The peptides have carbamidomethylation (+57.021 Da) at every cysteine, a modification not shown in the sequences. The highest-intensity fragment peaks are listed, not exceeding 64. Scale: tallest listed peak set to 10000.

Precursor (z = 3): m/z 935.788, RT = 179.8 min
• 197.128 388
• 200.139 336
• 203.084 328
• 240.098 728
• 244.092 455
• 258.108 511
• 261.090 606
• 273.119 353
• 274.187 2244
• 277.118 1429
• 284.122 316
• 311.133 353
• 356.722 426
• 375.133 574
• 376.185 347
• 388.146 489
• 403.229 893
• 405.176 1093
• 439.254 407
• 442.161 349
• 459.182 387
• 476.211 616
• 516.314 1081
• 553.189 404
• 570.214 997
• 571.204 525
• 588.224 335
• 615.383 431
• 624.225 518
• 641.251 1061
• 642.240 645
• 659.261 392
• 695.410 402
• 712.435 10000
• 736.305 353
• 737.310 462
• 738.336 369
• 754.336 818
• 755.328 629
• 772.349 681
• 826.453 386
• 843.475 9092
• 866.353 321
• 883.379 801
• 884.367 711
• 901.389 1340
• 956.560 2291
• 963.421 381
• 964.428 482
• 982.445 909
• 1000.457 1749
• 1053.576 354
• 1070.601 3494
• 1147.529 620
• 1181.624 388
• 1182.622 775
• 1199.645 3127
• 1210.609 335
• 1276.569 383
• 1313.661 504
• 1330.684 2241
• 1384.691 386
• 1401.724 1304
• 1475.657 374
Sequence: EATGNDALEVFEQAMENIMPVLEVR [99%]
Mods: none
Elemental formula: C120H193N31O42S2
Theoretical neutral mass: 2804.3361 Da
Intensity explained: 91%
Bonds covered: 18 of 24
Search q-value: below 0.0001
Protein match: Small ribosomal subunit protein uS7 (rpsG, Q8DVV5)
Species: Streptococcus mutans
Precursor neutral mass: 2804.342 Da
Residues the ladder does not order: E1-D6, V24-R25
Peaks accounted for: y2 +VR (274.19) | y3 +E (403.23) | y4 +L (516.31) | y5 +V (615.38) | y6 +P (712.44) | y6++ (356.72) | y7 +M (843.48) | y8 +I (956.56) | y9 +N (1070.60) | y10 +E (1199.65) | y11 +M (1330.68) | y12 +A (1401.72) | b6 (588.22) | b7 +A (659.26) | b8 +L (772.35) | b9 +E (901.39) | b10 +V (1000.46) | b11 +F (1147.53) | b12 +E (1276.57) | b14 +QA (1475.66) | y6-NH3 (695.41) | y7-NH3 (826.45) | y9-NH3 (1053.58) | y10-H2O (1181.62) | y10-NH3 (1182.62) | y11-NH3 (1313.66) | y12-NH3 (1384.69) | b3-H2O (284.12) | b6-H2O (570.21) | b6-NH3 (571.20) | b7-H2O (641.25) | b7-NH3 (642.24) | b8-H2O (754.34) | b9-H2O (883.38) | b9-NH3 (884.37) | b10-H2O (982.45) | internal-PV (197.13) | internal-AM (203.08) | internal-EQ-H2O (240.10) | internal-EN (244.09) | internal-EQ (258.11) | internal-ME (261.09) | internal-TGN (273.12) | internal-FE (277.12) | internal-MEN (375.13) | internal-EVF (376.19) | internal-TGND (388.15) | internal-FEQ (405.18) | internal-PVLE (439.25) | internal-FEQA (476.21)

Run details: The biological material was derived from Streptococcus mutans serotype C. Experimental condition: material: cytoplasmic membrane; medium: Terleckyj defined medium; genotype: srtA deletion. Cleavage enzyme: trypsin. Run on Q Exactive HF.